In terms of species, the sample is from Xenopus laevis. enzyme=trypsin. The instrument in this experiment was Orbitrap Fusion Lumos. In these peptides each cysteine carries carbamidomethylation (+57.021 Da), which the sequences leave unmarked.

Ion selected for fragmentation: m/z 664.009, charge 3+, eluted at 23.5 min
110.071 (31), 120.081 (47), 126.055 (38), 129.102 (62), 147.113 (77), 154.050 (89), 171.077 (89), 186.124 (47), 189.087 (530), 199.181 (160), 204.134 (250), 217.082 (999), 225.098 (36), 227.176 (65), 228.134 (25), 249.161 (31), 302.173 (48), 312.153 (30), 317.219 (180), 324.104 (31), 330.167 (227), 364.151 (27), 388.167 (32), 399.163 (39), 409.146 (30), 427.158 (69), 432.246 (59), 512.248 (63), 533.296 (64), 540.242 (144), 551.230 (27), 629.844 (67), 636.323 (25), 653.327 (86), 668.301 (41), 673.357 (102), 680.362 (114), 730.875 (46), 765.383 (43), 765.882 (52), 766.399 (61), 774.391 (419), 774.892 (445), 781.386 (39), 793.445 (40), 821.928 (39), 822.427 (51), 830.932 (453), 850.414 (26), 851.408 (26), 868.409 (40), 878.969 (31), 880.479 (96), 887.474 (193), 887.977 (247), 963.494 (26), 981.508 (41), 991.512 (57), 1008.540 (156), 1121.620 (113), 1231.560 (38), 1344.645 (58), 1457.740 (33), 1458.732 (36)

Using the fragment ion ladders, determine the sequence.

The precursor has m/z 664.009 and charge 3+, which gives a neutral mass of 1989.005 Da.

The y ions, taken from the C-terminus, build up from water plus a proton (19.018):
y1 147.113: +128.095 = K
y2 204.134: +57.021 = G
y3 317.219: +113.085 = L/I
y4 432.246: +115.027 = D
y5 533.296: +101.050 = T
y6 680.362: +147.066 = F
y7 793.445: +113.083 = L/I
y8 880.479: +87.034 = S
y9 1008.540: +128.061 = Q
y10 1121.620: +113.080 = L/I
From the end of the y ladder to the whole peptide (MH+): 868.39 = residues not identified by this step

b series, read from the N-terminus, starting from a proton (1.007):
b2 217.082: +216.075 = a gap that could be D + T, or E + S
b3 330.167: +113.085 = L/I
b 1457.740: +1127.573 = residues not identified by this step

Given the precursor mass, the b ion at 330.167 and the y ion at 1121.620 break bonds that are 539.23 apart: residues not identified by this step

These steps get as far as (216.075 Da)L(539.23 Da)LQSLFTDLGK, leaving the gaps open. L = Leu or Ile.

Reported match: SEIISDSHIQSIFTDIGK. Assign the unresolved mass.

SE weighs 216.075, for the gap of 216.075.
ISDSH weighs 539.234, for the gap of 539.23.
Peptide mass: 1989.005 Da (calculated).

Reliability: secure, 99%
What each peak is: 110.07 (immonium H), 120.08 (immonium F), 129.10 (y1-H2O), 147.11 (y1), 186.12 (y2-H2O), 189.09 (a2), 199.18 (II-CO internal), 204.13 (y2), 217.08 (b2), 225.10 (SH internal), 227.18 (II internal), 302.17 (a3), 312.15 (b3-H2O), 317.22 (y3), 330.17 (b3), 364.15 (FTD internal), 427.16 (SDSH internal), 432.25 (y4), 533.30 (y5), 629.84 (y11++), 673.36 (y12++), 680.36 (y6), 730.88 (y13++), 765.38 (y14-H2O++), 765.88 (y14-NH3++), 774.39 (y14++), 774.89 (y14++ M+1), 793.45 (y7), 821.93 (y15-H2O++), 822.43 (y15-NH3++), 830.93 (y15++), 878.97 (y16-NH3++), 880.48 (y8), 887.47 (y16++), 887.98 (y16++ M+1), 991.51 (y9-NH3), 1008.54 (y9), 1121.62 (y10), 1457.74 (b13), 1458.73 (b13 M+1)